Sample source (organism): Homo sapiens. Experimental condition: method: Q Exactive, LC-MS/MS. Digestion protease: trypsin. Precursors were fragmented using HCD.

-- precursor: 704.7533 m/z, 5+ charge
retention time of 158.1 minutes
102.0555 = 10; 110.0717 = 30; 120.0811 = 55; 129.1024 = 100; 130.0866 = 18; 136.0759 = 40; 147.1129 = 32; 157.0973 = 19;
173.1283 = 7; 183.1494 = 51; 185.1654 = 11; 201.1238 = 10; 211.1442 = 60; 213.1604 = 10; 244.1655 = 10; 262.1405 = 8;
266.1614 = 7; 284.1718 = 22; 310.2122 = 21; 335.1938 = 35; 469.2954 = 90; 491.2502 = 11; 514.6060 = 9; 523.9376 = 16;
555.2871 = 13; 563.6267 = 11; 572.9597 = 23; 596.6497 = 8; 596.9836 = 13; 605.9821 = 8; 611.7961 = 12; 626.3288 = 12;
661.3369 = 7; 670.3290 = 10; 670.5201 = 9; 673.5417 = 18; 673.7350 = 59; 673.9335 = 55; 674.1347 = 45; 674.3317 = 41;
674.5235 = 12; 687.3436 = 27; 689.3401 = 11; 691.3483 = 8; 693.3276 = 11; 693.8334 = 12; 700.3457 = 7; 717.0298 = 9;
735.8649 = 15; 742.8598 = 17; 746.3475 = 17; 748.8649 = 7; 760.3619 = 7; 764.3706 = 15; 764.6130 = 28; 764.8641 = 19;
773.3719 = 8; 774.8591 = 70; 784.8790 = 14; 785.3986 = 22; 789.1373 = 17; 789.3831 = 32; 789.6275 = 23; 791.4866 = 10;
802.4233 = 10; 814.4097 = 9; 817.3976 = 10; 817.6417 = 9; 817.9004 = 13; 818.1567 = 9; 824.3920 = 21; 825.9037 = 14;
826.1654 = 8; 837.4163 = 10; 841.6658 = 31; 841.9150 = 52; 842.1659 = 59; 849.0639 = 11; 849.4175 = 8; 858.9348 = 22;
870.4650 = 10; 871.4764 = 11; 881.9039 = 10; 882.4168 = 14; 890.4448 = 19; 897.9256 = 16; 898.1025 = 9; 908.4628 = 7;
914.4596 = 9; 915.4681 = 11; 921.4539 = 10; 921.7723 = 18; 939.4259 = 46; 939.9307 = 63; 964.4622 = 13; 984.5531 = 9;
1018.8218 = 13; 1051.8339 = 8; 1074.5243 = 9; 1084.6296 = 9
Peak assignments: 147.1129 [y1 +K] | 284.1718 [y2 +H] | 555.2871 [y5 +AAE] | 626.3288 [y6 +A] | 814.4097 [y8 +ST] | 746.3475 [y14(2+)] | 774.8591 [y15(2+) +G] | 824.3920 [y16(2+) +V] | 897.9256 [y17(2+) +F] | 921.4539 [y25(3+)] | 964.4622 [y26(3+) +E] | 1018.8218 [y27(3+) +Y] | 1051.8339 [y28(3+) +V] | 157.0973 [b2 +GV] | 785.3986 [b13(2+)] | 523.9376 [b13(3+)] | 130.0866 [y1-17] | 266.1614 [y2-18] | 693.8334 [y13-18(2+)] | 742.8598 [y15-64(2+)] | 129.1024 [a2] | 310.2122 [internal VPL] | 102.0555 [immonium E] | 110.0717 [immonium H] | 120.0811 [immonium F] | 136.0759 [immonium Y]
Peptide matches:
1. GVPLVYEAFNWRHGVFVGSAM[Oxidation]RSESTAAAEHK (very likely)
Chemical formula: C157H235N45O46S
Calculated monoisotopic mass: 3518.7154 Da
Precursor error: +4.2 ppm
Intensity explained: 30%
Cleavages seen: 15 of 31
Organism: Homo sapiens
Precursor neutral mass: 3518.730 Da
Residues the ladder does not order: G1-V2, P3-L4, A8-H13, G14-V15, S19-E24, S25-T26, A28-E30